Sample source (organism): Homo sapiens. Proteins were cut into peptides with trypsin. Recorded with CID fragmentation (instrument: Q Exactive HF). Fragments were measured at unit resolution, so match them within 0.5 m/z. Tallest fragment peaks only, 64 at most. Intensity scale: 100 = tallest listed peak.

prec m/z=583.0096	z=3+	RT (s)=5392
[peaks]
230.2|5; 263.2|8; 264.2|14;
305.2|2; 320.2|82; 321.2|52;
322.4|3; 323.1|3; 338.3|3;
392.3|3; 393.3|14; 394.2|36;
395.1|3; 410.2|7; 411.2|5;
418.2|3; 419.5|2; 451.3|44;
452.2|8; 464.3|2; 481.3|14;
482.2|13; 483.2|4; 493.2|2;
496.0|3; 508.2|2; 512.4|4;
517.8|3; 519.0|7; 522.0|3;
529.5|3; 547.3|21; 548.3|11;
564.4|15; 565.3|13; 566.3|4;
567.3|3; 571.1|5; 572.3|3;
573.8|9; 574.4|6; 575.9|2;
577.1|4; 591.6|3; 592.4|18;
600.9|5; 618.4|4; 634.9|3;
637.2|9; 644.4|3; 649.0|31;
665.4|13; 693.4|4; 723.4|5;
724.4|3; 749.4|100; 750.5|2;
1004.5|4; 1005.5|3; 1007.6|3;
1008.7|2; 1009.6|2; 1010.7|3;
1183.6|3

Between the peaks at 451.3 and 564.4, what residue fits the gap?
The two peaks differ by 113.1; this matches leucine or isoleucine (L/I), residue mass 113.1.

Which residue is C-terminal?
K (lysine).

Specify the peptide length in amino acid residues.
Length: 10 residues.

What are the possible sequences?
(tmtpro)-ELPPPSEEIK(tmtpro)
ID confidence: confident

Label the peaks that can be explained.
y1 (451.3), y1 isotope (452.2), b2 (547.3), y2 (564.4), b8++ (592.4), y8++ (600.9), b3 (644.4), b9++ (649.0), y3 (693.4), b4-H2O (723.4), b4-H2O isotope (724.4), b8 (1183.6)

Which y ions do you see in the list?
y1, y2, y3 and y8.